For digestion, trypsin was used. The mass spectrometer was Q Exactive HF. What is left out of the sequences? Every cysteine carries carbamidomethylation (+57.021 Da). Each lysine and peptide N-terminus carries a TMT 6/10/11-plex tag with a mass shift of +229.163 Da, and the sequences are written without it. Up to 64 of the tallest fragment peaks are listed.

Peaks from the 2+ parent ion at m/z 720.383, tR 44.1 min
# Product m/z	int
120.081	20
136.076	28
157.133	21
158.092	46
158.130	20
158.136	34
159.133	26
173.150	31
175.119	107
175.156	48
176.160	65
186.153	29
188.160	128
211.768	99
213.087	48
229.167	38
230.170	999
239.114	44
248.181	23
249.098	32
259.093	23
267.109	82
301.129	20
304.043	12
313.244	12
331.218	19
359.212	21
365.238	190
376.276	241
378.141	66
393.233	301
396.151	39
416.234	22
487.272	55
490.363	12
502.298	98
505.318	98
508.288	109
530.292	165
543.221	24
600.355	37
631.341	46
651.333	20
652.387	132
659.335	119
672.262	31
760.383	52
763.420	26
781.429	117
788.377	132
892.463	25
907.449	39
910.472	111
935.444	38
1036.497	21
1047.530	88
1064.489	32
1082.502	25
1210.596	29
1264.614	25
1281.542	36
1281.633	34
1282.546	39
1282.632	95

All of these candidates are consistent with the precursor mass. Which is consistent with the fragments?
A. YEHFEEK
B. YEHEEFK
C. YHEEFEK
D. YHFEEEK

Option C, YHEEFEK. Matches among the b and y ions: 8 for A, 8 for B, 12 for C and 8 for D.

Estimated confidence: 99%
Peak identities: 120.081 is Imm-F; 136.076 is Imm-Y; 230.170 is cleaved tag; 239.114 is internal HE-CO; 249.098 is internal HE-H2O; 259.093 is internal EE; 267.109 is internal HE; 365.238 is a1; 376.276 is y1; 378.141 is internal HEE-H2O; 393.233 is b1; 396.151 is internal HEE; 502.298 is a2; 505.318 is y2; 530.292 is b2; 543.221 is internal HEEF; 631.341 is a3; 652.387 is y3; 659.335 is b3; 760.383 is a4; 763.420 is y4-H2O; 781.429 is y4; 788.377 is b4; 892.463 is y5-H2O; 907.449 is a5; 910.472 is y5; 935.444 is b5; 1036.497 is a6; 1047.530 is y6; 1064.489 is b6